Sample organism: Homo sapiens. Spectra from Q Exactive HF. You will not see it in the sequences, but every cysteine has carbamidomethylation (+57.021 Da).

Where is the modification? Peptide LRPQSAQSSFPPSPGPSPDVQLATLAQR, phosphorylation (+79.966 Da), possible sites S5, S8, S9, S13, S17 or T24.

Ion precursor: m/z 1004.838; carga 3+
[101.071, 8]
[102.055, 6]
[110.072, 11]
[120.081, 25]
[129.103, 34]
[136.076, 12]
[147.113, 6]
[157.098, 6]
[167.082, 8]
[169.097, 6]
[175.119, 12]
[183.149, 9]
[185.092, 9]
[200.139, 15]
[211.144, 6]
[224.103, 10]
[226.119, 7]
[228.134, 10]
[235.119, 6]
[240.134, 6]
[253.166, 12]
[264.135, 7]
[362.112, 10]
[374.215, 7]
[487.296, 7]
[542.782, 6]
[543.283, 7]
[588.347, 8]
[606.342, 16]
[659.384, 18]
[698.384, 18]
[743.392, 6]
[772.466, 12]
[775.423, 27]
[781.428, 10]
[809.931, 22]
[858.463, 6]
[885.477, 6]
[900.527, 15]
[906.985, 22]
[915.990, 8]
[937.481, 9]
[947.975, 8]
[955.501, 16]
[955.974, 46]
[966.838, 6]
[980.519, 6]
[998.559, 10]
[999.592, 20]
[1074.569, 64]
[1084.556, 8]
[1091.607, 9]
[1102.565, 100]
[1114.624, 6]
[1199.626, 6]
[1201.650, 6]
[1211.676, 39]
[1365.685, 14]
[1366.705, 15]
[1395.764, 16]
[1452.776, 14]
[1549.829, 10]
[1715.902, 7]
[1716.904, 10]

A modification at S13 accounts for b9 at 955.501, y18 2+ at 955.974 and b10 at 1102.565, whereas one at S9 does not. Placement on S13 fits y13 2+ at 698.384, y15 2+ at 775.423 and y13 at 1395.764; placement on S17 does not. Looking at b9 at 955.501, y18 2+ at 955.974 and b10 at 1102.565, the match is with S13, not with S8. The location is S13: LRPQSAQSSFPPS[Phospho]PGPSPDVQLATLAQR.

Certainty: 99%
Labelled peaks: [(101.071, "immonium Q"), (120.081, "immonium F"), (157.098, "int(PS-CO)"), (167.082, "int(PS-H2O)"), (175.119, "y1"), (185.092, "int(PS)"), (200.139, "int(VQ-CO)"), (226.119, "int(PQ)"), (228.134, "int(VQ)"), (253.166, "b2-NH3"), (362.112, "int(PPS[Phospho])"), (374.215, "y3"), (487.296, "y4"), (542.782, "b10-H2O 2+"), (543.283, "b10-H2O 2+ M+1"), (588.347, "y5"), (606.342, "y11 2+"), (659.384, "y6"), (698.384, "y13 2+"), (772.466, "y7"), (775.423, "y15 2+"), (781.428, "b7"), (809.931, "y16-H3PO4 2+"), (858.463, "y17-H3PO4 2+"), (900.527, "y8"), (906.985, "y18-H3PO4 2+"), (937.481, "b9-H2O"), (955.501, "b9"), (955.974, "y18 2+"), (980.519, "y19-H3PO4 2+"), (999.592, "y9"), (1074.569, "a10"), (1084.556, "b10-H2O"), (1102.565, "b10"), (1114.624, "y10"), (1199.626, "b11"), (1211.676, "y11"), (1365.685, "b13-H3PO4"), (1366.705, "b13-H3PO4 M+1"), (1395.764, "y13"), (1452.776, "y14"), (1549.829, "y15"), (1715.902, "y17-H3PO4"), (1716.904, "y17-H3PO4 M+1")]